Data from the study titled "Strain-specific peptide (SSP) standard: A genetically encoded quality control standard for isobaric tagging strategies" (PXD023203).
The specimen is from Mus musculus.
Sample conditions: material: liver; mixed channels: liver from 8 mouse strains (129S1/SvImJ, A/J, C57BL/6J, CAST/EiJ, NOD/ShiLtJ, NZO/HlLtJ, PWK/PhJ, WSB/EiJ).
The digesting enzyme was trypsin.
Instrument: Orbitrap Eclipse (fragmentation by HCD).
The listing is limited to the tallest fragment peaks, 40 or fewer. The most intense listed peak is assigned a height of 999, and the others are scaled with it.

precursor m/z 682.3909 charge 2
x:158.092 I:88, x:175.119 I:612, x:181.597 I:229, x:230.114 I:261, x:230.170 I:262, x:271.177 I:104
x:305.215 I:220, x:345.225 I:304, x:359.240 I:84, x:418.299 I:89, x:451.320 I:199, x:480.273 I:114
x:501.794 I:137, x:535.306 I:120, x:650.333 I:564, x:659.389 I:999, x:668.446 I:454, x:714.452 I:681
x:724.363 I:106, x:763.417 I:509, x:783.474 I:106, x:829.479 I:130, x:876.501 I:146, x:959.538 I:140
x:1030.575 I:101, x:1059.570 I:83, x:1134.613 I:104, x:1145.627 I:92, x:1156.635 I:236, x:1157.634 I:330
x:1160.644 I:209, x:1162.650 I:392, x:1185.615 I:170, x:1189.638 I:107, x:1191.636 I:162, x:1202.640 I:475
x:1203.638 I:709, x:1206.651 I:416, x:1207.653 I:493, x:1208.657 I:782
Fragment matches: 175.119 -> y1, 359.240 -> y3, 714.452 -> y6, 829.479 -> y7, 535.306 -> b2, 650.333 -> b3, 763.417 -> b4, 876.501 -> b5, 158.092 -> y1-NH3, 271.177 -> y2-NH3, 305.215 -> cleaved tag
Best match: (tmtpro)-TEDIIT(fo)AIR
Confidence: very likely
Mods: a TMTpro tag on the N-terminus and formylation on T6
Molecular formula: C53[13C]7H103N13[15N]2O20
Monoisotopic mass: 1362.7679 Da
Precursor mass error: -0.5 ppm
Share of listed intensity explained: 28%
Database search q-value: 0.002
Protein: 4-hydroxyphenylpyruvate dioxygenase (Hpd, P49429)
Protein's organism: Mus musculus
Observed mass: 1362.767 Da
Order not shown by the fragments: T1-E2, A7-I8